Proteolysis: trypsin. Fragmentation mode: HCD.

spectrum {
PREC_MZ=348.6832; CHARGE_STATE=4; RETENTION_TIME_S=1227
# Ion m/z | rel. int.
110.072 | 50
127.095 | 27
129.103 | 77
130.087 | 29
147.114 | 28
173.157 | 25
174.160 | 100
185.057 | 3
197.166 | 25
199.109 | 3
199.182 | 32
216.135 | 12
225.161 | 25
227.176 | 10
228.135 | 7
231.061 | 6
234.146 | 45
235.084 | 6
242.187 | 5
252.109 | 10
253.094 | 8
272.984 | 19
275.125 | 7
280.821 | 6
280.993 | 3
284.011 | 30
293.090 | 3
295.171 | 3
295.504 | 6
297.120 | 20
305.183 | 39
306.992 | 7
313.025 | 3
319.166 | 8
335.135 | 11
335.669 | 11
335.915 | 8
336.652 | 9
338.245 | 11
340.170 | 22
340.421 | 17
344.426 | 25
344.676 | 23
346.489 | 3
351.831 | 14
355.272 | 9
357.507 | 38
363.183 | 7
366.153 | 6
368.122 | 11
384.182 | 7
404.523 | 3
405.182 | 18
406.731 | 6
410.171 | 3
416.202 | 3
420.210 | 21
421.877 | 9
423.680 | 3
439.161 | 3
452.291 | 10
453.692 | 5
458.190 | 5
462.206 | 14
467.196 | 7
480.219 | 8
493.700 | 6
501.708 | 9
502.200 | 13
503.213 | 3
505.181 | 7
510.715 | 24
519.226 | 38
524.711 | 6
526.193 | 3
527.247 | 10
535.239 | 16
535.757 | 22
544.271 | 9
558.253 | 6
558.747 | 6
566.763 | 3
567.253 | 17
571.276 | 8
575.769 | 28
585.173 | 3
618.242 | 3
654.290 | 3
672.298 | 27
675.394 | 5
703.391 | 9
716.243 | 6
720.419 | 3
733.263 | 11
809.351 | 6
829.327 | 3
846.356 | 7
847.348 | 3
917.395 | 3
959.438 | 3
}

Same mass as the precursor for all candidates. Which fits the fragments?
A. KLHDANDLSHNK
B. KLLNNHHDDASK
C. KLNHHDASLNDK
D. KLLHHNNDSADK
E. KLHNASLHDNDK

B, namely KLLNNHHDDASK.

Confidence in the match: confident
Assigned peaks: 147.114 is y1; 234.146 is y2; 305.183 is y3; 420.210 is y4; 535.239 is y5; 672.298 is y6; 336.652 is y6^2; 809.351 is y7; 405.182 is y7^2; 462.206 is y8^2; 519.226 is y9^2; 346.489 is y9^3; 575.769 is y10^2; 384.182 is y10^3; 421.877 is y11^3; 242.187 is b2; 355.272 is b3; 720.419 is b6; 544.271 is b9^2; 363.183 is b9^3; 129.103 is y1-H2O; 130.087 is y1-NH3; 216.135 is y2-H2O; 654.290 is y6-H2O; 453.692 is y8-NH3^2; 510.715 is y9-NH3^2; 566.763 is y10-H2O^2; 567.253 is y10-NH3^2; 225.161 is b2-NH3; 338.245 is b3-NH3; 452.291 is b4-NH3; 703.391 is b6-NH3; 535.757 is b9-NH3^2; 571.276 is b10-NH3^2; 344.426 is parent-NH3^4; 199.182 is LL-CO internal; 227.176 is LL internal; 228.135 is LN internal; 231.061 is DD internal; 252.109 is NH internal; 253.094 is HD internal; 275.125 is HH internal; 366.153 is NNH internal; 368.122 is HDD internal; 439.161 is HDDA internal; 503.213 is NNHH internal; 505.181 is HHDD internal; 110.072 is imm H; 344.676 is parent-NH3^4 isotope